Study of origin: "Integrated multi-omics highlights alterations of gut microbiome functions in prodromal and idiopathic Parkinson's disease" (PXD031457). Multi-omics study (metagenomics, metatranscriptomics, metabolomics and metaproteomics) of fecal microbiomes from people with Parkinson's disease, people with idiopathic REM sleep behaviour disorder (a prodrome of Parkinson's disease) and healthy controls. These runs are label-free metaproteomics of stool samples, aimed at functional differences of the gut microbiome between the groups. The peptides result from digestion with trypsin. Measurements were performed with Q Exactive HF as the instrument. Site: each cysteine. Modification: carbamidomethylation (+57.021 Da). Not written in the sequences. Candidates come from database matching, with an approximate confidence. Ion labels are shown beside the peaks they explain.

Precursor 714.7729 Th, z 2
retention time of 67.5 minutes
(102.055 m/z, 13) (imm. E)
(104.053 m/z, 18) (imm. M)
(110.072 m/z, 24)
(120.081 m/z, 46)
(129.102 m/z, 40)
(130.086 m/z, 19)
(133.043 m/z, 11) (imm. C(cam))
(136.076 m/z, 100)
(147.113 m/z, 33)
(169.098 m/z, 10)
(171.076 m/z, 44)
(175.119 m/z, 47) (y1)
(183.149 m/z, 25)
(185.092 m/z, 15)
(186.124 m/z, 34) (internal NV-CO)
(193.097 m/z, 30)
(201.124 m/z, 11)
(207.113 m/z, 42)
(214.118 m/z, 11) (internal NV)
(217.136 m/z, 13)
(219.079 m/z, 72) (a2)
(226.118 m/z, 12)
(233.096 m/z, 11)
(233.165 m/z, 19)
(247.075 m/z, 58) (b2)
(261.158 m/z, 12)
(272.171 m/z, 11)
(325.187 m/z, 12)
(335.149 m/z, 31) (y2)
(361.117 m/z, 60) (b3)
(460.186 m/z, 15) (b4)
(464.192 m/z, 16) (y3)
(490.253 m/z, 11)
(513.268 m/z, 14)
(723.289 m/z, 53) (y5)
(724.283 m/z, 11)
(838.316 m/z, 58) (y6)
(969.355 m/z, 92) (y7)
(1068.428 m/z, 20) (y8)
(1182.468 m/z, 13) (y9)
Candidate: DMNVMDCVECR - confident, 99%
Monoisotopic mass: 1427.5302 Da
Mass error: +0.7 ppm
Cleavages seen: 8 of 10
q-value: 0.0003
Measured neutral mass: 1427.531 Da
Residues whose order the peaks leave open: D1-M2, C7-V8